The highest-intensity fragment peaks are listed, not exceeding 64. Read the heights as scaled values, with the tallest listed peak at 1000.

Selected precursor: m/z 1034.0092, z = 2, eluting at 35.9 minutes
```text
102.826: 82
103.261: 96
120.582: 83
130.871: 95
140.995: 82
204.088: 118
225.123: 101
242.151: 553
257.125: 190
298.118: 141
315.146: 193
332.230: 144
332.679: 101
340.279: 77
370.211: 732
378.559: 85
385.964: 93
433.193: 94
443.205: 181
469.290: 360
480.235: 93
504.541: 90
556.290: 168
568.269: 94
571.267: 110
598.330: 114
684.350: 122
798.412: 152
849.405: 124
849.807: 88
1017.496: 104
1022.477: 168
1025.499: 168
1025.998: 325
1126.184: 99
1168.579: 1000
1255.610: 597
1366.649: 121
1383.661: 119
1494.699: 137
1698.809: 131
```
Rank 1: IQQWQQSPC(+57.02)IAEEHGKK
Posterior probability: 0.99
Modifications: carbamidomethylation on C9
Chemical formula: C89H139N27O28S
Mass error: +1.7 ppm
Share of listed intensity explained: 74%
Bond coverage: 10 of 16
Protein's organism: Homo sapiens
Neutral mass: 2066.004 Da
Order not fixed by the main ion series: I1-Q2, P8-I10, A11-E12, G15-K17
What each peak is: 225.12: b2-NH3, 242.15: b2, 257.13: QQ internal, 315.15: QW internal, 332.23: y3, 370.21: b3, 443.21: QQW internal, 469.29: y4, 556.29: b4, 571.27: QQWQ internal, 598.33: y5, 684.35: b5, 798.41: y7, 849.41: y14 2+, 1025.50: precursor-NH3 2+, 1026.00: precursor-NH3 2+ 13C, 1168.58: y10, 1255.61: y11, 1366.65: y12-NH3, 1383.66: y12, 1494.70: y13-NH3

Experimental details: Taxonomy: Homo sapiens. Sample details: material: bladder tissue; method: LC-MS/MS, Q Exactive HF. The sample was digested using trypsin. Fragmentation by HCD.